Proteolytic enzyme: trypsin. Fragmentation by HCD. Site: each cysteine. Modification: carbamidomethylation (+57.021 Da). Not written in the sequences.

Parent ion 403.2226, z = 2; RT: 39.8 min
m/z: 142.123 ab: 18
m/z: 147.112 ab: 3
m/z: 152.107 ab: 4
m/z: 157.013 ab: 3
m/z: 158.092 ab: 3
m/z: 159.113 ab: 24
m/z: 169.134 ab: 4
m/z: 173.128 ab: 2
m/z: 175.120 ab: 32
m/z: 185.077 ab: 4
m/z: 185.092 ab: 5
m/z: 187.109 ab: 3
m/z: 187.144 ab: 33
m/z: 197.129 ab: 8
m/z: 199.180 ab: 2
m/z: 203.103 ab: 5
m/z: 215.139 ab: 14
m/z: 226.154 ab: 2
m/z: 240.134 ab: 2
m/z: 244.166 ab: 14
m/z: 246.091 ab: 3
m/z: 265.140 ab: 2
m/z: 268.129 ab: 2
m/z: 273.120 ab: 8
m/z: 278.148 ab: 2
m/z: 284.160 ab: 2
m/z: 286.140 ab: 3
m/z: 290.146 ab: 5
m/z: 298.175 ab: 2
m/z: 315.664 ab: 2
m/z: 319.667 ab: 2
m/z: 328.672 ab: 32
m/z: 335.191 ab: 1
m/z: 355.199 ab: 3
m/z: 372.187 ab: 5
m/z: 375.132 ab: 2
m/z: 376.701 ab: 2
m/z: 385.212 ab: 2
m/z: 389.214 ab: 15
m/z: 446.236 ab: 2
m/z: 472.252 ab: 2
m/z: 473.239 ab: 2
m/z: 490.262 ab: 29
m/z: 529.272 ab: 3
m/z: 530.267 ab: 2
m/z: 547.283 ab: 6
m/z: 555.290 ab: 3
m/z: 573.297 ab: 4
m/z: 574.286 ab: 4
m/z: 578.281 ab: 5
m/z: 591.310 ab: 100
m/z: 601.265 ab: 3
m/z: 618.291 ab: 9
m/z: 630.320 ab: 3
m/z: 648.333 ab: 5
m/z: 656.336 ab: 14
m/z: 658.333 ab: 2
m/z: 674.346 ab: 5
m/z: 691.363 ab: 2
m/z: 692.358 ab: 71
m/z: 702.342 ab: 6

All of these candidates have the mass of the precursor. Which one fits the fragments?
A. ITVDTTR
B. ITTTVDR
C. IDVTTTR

B = ITTTVDR. Matched ions (b and y): 4 for A, 7 for B and 2 for C.

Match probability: 99%
Peaks accounted for:
591.31	y5
692.36	y6
187.14	a2
175.12	y1
490.26	y4
389.21	y3
215.14	b2
273.12	y2-NH3
197.13	b2-H2O
290.15	y2
674.35	y6-H2O
185.09	int TT-H2O
372.19	y3-NH3
203.10	int TT
573.30	y5-H2O
574.29	y5-NH3
158.09	y1-NH3
298.18	b3-H2O
472.25	y4-H2O
473.24	y4-NH3